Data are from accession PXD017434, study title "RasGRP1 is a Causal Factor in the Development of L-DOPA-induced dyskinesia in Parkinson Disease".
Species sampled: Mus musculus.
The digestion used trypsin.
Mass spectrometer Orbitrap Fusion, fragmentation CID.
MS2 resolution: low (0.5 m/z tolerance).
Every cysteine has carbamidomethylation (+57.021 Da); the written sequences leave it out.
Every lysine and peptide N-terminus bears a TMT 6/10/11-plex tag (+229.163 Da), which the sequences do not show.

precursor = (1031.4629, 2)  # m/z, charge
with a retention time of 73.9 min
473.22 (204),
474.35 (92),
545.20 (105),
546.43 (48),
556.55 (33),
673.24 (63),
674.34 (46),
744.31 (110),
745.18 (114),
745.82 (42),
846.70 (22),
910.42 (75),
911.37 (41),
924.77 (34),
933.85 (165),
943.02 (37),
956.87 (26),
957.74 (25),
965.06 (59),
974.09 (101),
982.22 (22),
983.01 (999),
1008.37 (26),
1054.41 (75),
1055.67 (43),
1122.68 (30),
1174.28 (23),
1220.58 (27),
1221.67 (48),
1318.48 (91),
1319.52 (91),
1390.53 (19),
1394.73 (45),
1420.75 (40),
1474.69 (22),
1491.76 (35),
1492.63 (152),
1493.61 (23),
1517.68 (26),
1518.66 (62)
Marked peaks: [(473.22, "y2+ +PK"), (1054.41, "y7+"), (1318.48, "y9+ +PS[+79.9663]"), (1517.68, "y12+ +GAA"), (545.20, "b3+ +AED"), (673.24, "b5+ +GA"), (744.31, "b6+ +A"), (1008.37, "b8+ +PS[+79.9663]"), (1220.58, "y9-H3PO4+"), (910.42, "b8-H3PO4+"), (1174.28, "b10-H2O+"), (1390.53, "b12-H2O+"), (911.37, "b8-H3PO4+ M+1"), (1319.52, "y9+ M+1")]
Peptide call: AEDGAAPS[+79.9663]PSSET[+79.9663]PK, probability 0.55; AEDGAAPS[+79.9663]PS[+79.9663]SETPK, probability 0.25; AEDGAAPS[+79.9663]PSS[+79.9663]ETPK, probability 0.15
Species: Mus musculus
Precursor neutral mass: 2060.911 Da